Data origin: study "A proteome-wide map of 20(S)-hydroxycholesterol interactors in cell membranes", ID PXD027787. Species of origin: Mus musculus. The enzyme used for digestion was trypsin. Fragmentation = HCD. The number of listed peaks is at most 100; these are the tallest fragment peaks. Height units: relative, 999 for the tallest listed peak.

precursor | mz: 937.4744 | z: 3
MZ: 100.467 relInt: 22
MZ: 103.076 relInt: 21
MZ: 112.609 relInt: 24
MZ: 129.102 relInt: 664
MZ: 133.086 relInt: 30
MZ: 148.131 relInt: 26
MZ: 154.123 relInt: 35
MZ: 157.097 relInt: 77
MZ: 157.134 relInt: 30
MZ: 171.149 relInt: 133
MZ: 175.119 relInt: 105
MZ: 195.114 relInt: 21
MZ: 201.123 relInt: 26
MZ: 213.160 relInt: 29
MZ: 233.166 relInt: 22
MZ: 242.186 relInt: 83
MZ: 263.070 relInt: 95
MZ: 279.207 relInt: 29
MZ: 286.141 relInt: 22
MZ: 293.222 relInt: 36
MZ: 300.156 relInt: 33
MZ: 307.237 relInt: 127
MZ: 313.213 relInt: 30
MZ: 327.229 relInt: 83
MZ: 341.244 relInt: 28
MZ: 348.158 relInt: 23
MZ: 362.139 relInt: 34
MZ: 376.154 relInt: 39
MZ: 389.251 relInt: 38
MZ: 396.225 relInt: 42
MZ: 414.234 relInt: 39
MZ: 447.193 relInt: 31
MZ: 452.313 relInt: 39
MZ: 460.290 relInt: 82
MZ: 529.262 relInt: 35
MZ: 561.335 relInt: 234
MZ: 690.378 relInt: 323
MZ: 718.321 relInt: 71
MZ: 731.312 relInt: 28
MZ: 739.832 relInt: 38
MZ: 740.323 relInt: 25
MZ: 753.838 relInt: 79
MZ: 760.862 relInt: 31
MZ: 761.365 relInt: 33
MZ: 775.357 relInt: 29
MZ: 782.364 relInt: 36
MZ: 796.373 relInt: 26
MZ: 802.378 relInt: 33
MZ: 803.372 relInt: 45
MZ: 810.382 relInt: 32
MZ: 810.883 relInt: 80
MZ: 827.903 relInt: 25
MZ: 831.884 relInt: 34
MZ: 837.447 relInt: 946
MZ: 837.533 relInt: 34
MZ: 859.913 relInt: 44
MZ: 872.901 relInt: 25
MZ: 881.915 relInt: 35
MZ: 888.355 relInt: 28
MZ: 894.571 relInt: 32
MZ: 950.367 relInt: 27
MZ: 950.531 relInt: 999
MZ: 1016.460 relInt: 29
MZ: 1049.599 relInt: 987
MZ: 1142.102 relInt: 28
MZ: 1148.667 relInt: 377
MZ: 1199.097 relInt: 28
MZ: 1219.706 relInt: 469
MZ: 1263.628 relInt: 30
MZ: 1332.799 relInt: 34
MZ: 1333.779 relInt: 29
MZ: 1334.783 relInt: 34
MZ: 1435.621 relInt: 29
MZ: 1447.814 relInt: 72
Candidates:
1. [Carbamyl]-IKEDEDDKTVM[Oxidation]DLAVVLFETATLR, 0.75
Neutral mass: 2809.401 Da
Interpreted peaks:
| m/z | ion |
|---|---|
| 129.102 | a(1) |
| 157.097 | b(1) |
| 175.119 | y(1) |
| 201.123 | internal TV |
| 213.160 | internal VL |
| 263.070 | internal M[Oxidation]D |
| 300.156 | internal DLA |
| 348.158 | internal TVM[Oxidation] |
| 362.139 | internal VM[Oxidation]D |
| 376.154 | internal M[Oxidation]DL |
| 389.251 | y(3) |
| 396.225 | b(3)-H2O |
| 414.234 | b(3) |
| 447.193 | internal M[Oxidation]DLA |
| 460.290 | y(4) |
| 529.262 | b(4) |
| 561.335 | y(5) |
| 690.378 | y(6) |
| 731.312 | b(12)-NH3^2+ |
| 831.884 | b(14)^2+ |
| 837.447 | y(7) |
| 872.901 | b(15)-NH3^2+ |
| 888.355 | b(7) |
| 950.531 | y(8) |
| 1016.460 | b(8) |
| 1049.599 | y(9) |
| 1148.667 | y(10) |
| 1199.097 | y(21)^2+ |
| 1219.706 | y(11) |
| 1263.628 | y(22)^2+ |
| 1332.799 | y(12) |
| 1447.814 | y(13) |